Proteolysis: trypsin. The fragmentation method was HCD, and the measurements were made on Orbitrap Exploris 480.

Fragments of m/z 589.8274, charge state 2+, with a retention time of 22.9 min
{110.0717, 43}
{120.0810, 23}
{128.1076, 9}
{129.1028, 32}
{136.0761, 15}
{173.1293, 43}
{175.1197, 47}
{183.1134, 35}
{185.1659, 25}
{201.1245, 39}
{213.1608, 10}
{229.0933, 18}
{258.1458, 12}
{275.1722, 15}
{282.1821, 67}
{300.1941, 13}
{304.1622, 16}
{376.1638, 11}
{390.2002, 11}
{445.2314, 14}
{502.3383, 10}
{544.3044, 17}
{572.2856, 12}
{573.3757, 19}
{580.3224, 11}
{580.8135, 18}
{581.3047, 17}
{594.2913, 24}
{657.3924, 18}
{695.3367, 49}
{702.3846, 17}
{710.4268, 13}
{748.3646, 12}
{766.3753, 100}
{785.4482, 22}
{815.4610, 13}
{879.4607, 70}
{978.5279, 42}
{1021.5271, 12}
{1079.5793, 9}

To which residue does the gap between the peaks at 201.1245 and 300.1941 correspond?
Observed 99.0696, residue mass 99.0684, matched to valine (V).

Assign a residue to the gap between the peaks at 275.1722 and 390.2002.
Peak-to-peak difference 115.0280; matches aspartate (D), residue mass 115.0269.

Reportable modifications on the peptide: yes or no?
No.

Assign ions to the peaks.
275.1722,y2
390.2002,y3
594.2913,y5
695.3367,y6
766.3753,y7
879.4607,y8
978.5279,y9
1079.5793,y10
201.1245,b2
300.1941,b3
129.1028,y1-H2O
258.1458,y2-NH3
748.3646,y7-H2O
183.1134,b2-H2O
282.1821,b3-H2O
173.1293,a2
185.1659,VI-CO internal
213.1608,VI internal
120.0810,immonium F

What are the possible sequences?
VTVIATGFDQK [very strong]